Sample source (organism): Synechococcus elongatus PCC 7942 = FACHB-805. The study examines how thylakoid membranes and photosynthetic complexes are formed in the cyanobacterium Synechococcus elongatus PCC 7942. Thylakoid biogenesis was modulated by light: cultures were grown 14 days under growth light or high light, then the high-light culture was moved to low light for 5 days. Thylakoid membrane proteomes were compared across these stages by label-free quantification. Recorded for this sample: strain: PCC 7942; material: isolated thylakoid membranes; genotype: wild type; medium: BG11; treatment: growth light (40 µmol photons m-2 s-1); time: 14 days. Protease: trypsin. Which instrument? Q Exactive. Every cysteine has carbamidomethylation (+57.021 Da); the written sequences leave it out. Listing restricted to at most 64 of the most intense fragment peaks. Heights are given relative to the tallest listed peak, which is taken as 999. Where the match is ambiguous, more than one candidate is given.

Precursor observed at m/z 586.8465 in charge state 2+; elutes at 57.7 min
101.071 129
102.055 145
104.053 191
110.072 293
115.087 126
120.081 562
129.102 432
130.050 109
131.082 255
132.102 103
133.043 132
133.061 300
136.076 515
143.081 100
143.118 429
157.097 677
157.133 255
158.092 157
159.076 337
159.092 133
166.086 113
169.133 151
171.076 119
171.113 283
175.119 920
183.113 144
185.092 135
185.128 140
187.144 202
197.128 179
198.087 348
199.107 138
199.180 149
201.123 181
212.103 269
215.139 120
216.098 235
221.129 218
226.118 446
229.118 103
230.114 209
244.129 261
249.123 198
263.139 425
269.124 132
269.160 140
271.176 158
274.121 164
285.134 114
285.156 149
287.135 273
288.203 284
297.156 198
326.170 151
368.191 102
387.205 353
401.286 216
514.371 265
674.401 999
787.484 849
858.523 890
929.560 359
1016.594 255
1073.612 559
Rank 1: VGSAALCLLIR - 0.99
Formula: C51H93N15O14S
Error: +3.2 ppm
Matched intensity: 64%
Bonds covered: 10 of 10
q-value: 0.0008
From protein: Membrane protein of uknown function UCP014873 (Synpcc7942_0096, Q31S41)
Location: 113-123
Protein's organism: Synechococcus elongatus
Fragment ions:
int. AA-CO	115.087
a2	129.102
int. SA-CO	131.082
imm. C(cam)	133.043
int. AA	143.081
b2	157.097
int. AL-CO	157.133
y1-NH3	158.092
int. SA	159.076
y1	175.119
int. AL	185.128
int. GSA-H2O	198.087
int. SAA-H2O	212.103
int. GSA	216.098
b3-H2O	226.118
int. SAA	230.114
b3	244.129
y2-NH3	271.176
int. LC	274.121
int. GSAA	287.135
y2	288.203
b4-H2O	297.156
b5-H2O	368.191
int. LCL	387.205
y3	401.286
y4	514.371
y5	674.401
y6	787.484
y7	858.523
y8	929.560
y9	1016.594
y10	1073.612